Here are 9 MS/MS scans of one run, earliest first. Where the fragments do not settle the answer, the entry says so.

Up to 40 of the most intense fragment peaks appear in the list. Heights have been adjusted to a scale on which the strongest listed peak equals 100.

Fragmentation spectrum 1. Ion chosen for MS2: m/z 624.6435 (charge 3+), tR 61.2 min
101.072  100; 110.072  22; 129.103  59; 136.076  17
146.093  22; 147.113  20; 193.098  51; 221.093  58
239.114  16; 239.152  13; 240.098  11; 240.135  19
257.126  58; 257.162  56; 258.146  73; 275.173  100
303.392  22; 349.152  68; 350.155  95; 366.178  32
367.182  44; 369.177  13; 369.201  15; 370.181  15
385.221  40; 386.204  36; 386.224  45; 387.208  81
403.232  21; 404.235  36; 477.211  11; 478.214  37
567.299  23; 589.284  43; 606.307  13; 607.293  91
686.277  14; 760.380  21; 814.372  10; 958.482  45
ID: HSSTSGEKVPTPC[Carbamidomethyl]QSLR at M+1, moderate
Assigned peaks: y6 at 760.38, y8 +PT at 958.48, b7 at 686.28, b8 +K at 814.37, Q immonium at 101.07, H immonium at 110.07

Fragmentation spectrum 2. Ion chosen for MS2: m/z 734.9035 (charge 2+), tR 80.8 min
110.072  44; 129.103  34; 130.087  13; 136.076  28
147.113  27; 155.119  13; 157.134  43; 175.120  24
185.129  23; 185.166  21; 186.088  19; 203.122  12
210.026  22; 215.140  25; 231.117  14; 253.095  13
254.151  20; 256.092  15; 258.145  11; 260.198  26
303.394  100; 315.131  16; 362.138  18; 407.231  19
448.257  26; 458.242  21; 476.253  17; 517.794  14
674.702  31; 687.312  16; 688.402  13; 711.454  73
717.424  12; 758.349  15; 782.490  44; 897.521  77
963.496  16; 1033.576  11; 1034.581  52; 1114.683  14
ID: LTGYHDAPAGVVLR, high
Molecular formula: C66H105N19O19
Assigned peaks: y1 +R at 175.12, y7 at 711.45, y8 +A at 782.49, y9 +D at 897.52, y10 +H at 1034.58, y10(2+) at 517.79, b2 +LT at 215.14, b6 at 687.31, b7 +A at 758.35, b3-H2O at 254.15, int(HD) at 253.10, H immonium at 110.07, Y immonium at 136.08

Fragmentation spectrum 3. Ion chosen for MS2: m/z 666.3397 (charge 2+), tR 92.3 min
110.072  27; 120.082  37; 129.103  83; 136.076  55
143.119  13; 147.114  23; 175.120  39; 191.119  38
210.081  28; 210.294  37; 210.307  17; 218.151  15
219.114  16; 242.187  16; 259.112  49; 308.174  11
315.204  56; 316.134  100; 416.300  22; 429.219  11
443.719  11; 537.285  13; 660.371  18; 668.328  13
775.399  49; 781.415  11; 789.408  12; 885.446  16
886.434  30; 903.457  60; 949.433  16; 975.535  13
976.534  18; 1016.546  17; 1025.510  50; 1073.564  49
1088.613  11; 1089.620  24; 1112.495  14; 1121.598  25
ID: [Formyl]-MVGLQDEDKIR, moderate
Assigned peaks: y1 +R at 175.12, y3 +KI at 416.30, y5 +ED at 660.37, y6 +D at 775.40, y7 +Q at 903.46, y8 +L at 1016.55, y9 +G at 1073.56, y9(2+) at 537.29, b2 +[Formyl]-MV at 259.11, b3 +G at 316.13, b4 +L at 429.22, y7-H2O at 885.45, y7-NH3 at 886.43, y7-NH3(2+) at 443.72, int(KI) at 242.19

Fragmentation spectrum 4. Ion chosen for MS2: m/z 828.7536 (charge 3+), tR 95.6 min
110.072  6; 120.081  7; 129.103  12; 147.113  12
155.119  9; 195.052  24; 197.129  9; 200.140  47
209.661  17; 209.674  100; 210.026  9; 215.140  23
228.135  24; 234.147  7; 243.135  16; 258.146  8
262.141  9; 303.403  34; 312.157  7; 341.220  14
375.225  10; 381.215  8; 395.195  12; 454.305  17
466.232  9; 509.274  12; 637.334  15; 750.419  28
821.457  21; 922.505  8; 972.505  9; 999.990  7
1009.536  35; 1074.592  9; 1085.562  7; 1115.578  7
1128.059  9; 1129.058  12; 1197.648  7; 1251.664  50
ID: NISGLYFSDC[Carbamidomethyl]KPKPVASGALDDK at M+2, low
Assigned peaks: y1 +K at 147.11, y2 +D at 262.14, y10 at 972.51, y12 +PK at 1197.65, y21(2+) at 1128.06, b2 +NI at 228.14, y1-H2O at 129.10, a2 at 200.14, F immonium at 120.08

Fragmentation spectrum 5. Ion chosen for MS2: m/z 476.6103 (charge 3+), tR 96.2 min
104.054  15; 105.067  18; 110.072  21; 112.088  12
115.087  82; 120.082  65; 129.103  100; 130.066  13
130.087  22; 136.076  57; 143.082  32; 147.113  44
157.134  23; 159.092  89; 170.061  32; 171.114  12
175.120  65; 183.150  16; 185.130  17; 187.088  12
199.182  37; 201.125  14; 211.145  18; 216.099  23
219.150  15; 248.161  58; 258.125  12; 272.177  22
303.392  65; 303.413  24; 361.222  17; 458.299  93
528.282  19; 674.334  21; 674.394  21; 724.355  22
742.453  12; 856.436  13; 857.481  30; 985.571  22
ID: AAWLKDNGLPITK at M+1, very high
Molecular formula: C66H107N17O18
Assigned peaks: y1 +K at 147.11, y2 +T at 248.16, y4 +PI at 458.30, y7 +NGL at 742.45, y8 +D at 857.48, y9 +K at 985.57, b2 +AA at 143.08, b8 at 856.44, y1-H2O at 129.10, y1-NH3 at 130.09, a2 at 115.09, W immonium at 159.09

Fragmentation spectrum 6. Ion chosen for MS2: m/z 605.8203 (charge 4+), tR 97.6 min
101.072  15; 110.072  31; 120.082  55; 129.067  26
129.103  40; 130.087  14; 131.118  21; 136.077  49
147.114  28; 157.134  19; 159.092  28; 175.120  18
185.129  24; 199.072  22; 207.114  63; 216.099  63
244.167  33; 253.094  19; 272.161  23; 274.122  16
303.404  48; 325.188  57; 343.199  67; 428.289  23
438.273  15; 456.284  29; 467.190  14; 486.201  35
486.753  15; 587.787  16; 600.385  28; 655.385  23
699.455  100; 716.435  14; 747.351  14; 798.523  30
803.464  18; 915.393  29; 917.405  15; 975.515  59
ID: TNEWIDVHDPATNQVVTRVPK at M+1, high
Molecular formula: C106H167N31O34
Assigned peaks: y1 +K at 147.11, y2 +P at 244.17, y5 +TRV at 600.39, y6 +V at 699.46, y7 +V at 798.52, y12(2+) at 655.39, b2 +TN at 216.10, y1-H2O at 129.10, y1-NH3 at 130.09, b2-NH3 at 199.07, int(DVHD) at 467.19, Q immonium at 101.07, H immonium at 110.07, W immonium at 159.09

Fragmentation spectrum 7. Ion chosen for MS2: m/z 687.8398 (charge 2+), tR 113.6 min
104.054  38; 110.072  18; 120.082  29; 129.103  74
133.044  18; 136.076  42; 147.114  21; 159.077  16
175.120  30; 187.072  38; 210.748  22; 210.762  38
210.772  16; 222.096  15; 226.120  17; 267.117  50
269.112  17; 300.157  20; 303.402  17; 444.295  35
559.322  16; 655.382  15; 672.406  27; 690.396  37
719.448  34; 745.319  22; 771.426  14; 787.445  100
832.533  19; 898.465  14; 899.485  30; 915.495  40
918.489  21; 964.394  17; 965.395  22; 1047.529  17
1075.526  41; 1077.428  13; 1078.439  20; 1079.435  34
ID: DALC[Carbamidomethyl]QDLN[Deamidated]GVLR, very high
Molecular formula: C56H95N17O21S
Assigned peaks: y1 +R at 175.12, y4 +GVL at 444.30, y5 +N[Deamidated] at 559.32, y6 +L at 672.41, y8 +QD at 915.50, y9 +C[Carbamidomethyl] at 1075.53, b2 +DA at 187.07, b3 +L at 300.16, y6-NH3 at 655.38, y8-NH3 at 898.47, a2 at 159.08, C(cam) immonium at 133.04

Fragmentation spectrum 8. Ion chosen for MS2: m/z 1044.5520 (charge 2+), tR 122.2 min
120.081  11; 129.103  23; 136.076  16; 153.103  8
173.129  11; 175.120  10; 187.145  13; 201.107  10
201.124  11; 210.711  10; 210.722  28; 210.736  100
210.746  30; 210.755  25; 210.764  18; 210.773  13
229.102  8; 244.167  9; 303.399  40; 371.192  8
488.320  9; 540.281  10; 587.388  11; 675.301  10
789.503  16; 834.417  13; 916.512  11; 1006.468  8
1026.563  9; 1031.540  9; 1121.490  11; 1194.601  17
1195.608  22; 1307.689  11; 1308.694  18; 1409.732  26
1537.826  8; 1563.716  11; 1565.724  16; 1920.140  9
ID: SLEGYKTLYDDVDVVTIR at M+2, high
Molecular formula: C93H148N22O32
Assigned peaks: y1 +R at 175.12, y4 +VTI at 488.32, y5 +V at 587.39, y8 +DVD at 916.51, y9 +D at 1031.54, y10 +Y at 1194.60, y11 +L at 1307.69, b2 +SL at 201.12, a2 at 173.13, Y immonium at 136.08, y10+i at 1195.61, y11+i at 1308.69

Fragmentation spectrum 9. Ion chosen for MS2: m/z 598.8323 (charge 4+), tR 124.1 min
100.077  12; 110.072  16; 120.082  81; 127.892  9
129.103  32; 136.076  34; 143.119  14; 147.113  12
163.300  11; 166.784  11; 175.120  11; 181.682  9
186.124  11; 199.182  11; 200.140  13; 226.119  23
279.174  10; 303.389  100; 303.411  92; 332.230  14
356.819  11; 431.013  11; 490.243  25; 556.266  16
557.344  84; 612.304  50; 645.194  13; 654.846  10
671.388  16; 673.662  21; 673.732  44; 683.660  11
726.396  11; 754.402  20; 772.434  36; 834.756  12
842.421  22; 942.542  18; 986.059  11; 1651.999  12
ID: REGWLAEHMLILGITNPQGKK at M+1, high
Molecular formula: C107H175N31O29S
Assigned peaks: y1 +K at 147.11, y3 +GK at 332.23, y5 +PQ at 557.34, y5(2+) at 279.17, y6 +N at 671.39, y7 +T at 772.43, y9 +GI at 942.54, b7 at 842.42, b8(2+) +H at 490.24, b10(2+) +ML at 612.30, y1-H2O at 129.10, H immonium at 110.07

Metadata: Sample organism: Drosophila melanogaster. The digesting enzyme was trypsin. Method used for fragmentation: HCD.